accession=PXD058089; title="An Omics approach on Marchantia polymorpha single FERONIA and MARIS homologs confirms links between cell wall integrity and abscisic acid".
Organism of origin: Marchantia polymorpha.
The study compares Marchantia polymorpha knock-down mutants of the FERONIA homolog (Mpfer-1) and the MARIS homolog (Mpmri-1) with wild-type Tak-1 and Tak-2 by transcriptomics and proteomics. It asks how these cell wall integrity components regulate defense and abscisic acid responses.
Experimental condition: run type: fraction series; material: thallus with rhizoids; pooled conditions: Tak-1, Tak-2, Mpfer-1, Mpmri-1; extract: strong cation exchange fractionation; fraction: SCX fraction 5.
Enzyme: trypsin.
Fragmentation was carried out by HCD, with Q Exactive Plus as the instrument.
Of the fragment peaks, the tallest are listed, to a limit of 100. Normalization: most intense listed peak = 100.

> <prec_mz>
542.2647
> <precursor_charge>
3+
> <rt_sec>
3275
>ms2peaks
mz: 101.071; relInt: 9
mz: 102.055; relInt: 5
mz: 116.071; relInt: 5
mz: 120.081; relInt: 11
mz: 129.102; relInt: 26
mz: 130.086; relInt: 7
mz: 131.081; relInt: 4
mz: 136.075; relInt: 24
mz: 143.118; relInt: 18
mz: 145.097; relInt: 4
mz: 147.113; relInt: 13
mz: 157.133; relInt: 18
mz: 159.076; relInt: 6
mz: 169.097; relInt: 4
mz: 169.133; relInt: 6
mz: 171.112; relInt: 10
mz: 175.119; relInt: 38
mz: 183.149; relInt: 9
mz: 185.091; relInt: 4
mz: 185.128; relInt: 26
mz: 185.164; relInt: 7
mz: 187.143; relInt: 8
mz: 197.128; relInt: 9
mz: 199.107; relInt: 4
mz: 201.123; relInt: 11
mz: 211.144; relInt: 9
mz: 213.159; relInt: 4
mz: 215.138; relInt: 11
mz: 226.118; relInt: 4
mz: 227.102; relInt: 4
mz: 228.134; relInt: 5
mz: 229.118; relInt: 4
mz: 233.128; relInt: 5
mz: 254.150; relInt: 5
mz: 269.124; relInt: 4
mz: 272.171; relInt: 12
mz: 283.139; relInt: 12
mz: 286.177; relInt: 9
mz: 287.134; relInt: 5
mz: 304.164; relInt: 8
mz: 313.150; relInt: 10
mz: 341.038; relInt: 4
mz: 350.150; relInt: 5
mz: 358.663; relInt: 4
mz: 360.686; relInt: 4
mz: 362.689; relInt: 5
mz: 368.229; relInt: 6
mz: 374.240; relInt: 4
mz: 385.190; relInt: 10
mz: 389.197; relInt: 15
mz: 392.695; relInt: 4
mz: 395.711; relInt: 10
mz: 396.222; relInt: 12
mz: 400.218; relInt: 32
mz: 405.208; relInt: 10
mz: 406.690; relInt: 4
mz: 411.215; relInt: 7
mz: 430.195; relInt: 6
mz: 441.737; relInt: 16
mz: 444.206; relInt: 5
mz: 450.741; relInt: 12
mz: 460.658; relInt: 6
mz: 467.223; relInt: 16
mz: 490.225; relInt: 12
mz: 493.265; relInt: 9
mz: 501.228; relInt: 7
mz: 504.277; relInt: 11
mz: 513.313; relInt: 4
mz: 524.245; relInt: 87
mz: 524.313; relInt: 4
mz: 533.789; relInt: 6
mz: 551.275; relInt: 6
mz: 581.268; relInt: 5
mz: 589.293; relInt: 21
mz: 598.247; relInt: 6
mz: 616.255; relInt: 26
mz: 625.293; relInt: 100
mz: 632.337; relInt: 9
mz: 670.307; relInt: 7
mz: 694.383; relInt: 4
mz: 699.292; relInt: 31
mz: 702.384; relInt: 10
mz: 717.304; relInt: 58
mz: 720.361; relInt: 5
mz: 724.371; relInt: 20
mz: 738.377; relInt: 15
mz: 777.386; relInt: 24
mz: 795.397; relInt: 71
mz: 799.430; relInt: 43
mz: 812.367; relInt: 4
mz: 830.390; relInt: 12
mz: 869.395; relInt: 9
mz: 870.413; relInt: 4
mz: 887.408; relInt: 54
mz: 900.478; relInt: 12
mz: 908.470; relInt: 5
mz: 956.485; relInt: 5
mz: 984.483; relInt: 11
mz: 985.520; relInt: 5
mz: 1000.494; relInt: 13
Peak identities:
m/z 175.12: y1
m/z 304.16: y2
m/z 467.22: y3
m/z 524.25: y4
m/z 625.29: y5
m/z 313.15: y5++
m/z 738.38: y6
m/z 795.40: y7
m/z 430.20: b4
m/z 501.23: b5
m/z 616.26: b6
m/z 717.30: b7
m/z 830.39: b8
m/z 887.41: b9
m/z 444.21: b9++
m/z 1000.49: b10
m/z 551.28: b11++
m/z 287.13: y2-NH3
m/z 720.36: y6-H2O
m/z 360.69: y6-H2O++
m/z 777.39: y7-H2O
m/z 389.20: y7-H2O++
m/z 589.29: y11-H2O++
m/z 169.10: b2-NH3
m/z 598.25: b6-H2O
m/z 699.29: b7-H2O
m/z 350.15: b7-H2O++
m/z 406.69: b8-H2O++
m/z 869.40: b9-H2O
m/z 131.08: internal-TG-CO
m/z 143.12: internal-LG-CO
m/z 159.08: internal-TG
m/z 171.11: internal-LG
m/z 187.14: internal-TL-CO
m/z 197.13: internal-TL-H2O
m/z 215.14: internal-TL
m/z 102.06: immonium E
m/z 136.08: immonium Y
ID: KGEDADTLGLTGYER - firm, 99%
Modifications: none | Formula: C68H109N19O27 | Precursor mass error: -1.1 ppm | Explained intensity: 57% | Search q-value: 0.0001 | Taxon: Marchantia polymorpha | Order not shown by the fragments: K1-D4
Likely also present: ALTPLVAEDR (2+), giving b2 185.13, b3 286.18, y4 490.23, y7 799.43, y8 900.48